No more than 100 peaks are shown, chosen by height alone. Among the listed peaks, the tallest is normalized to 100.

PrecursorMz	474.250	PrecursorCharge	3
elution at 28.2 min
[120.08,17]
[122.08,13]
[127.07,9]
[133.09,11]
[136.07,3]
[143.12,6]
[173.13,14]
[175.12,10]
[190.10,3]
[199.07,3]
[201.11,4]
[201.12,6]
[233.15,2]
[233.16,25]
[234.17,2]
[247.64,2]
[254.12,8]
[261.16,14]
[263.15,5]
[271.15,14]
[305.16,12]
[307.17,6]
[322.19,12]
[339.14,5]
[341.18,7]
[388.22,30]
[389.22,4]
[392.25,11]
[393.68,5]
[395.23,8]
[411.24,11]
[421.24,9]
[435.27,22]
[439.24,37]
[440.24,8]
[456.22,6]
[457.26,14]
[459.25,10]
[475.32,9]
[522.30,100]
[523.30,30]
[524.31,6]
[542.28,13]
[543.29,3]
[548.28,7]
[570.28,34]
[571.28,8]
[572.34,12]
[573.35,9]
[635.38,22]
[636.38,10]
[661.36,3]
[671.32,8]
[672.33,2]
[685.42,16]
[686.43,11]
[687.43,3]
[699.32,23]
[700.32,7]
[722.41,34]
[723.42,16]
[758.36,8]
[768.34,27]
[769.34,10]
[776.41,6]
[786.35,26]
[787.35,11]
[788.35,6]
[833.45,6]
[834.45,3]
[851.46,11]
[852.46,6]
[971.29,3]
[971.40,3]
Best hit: NRPAMESLSLFR [high, 99%]
Elemental formula: C61H101N19O18S
Backbone bonds with an ion: 9 of 11
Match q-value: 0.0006
Source protein: glutamine--tRNA ligase (SS50377_18464, V6LCI5)
Position in protein: 314-325
Species: Spironucleus salmonicida
Neutral mass: 1419.728 Da
Order not fixed by the main ion series: N1-R2, P3-A4
Assigned peaks:
mz,ion
120.08,imm(F)
127.07,b2-H2O^2
173.13,SL-CO internal
175.12,y1
201.12,SL internal
254.12,b2-NH3
271.15,b2
305.16,y2-NH3
322.19,y2
393.68,b7^2
411.24,a4
435.27,y3
439.24,b4
440.24,b4 M+1
522.30,y4
523.30,y4 M+1
524.31,y4 M+2
542.28,a5
543.29,a5 M+1
570.28,b5
571.28,b5 M+1
635.38,y5
636.38,y5 M+1
671.32,a6
672.33,a6 M+1
699.32,b6
700.32,b6 M+1
722.41,y6
723.42,y6 M+1
758.36,a7
768.34,b7-H2O
769.34,b7-H2O M+1
786.35,b7
787.35,b7 M+1
788.35,b7 M+2
833.45,y7-H2O
834.45,y7-H2O M+1
851.46,y7
Probably co-isolated: FLIIAPGSK (2+), giving b2 261.16, y4 388.22, y5 459.25, y6 572.34, y7 685.42

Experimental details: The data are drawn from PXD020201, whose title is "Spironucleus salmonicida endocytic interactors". Organism of origin: Spironucleus salmonicida. Sample details: extract: native anti-HA co-immunoprecipitation eluate. Protease used: trypsin. MS/MS acquired on Orbitrap Fusion Lumos.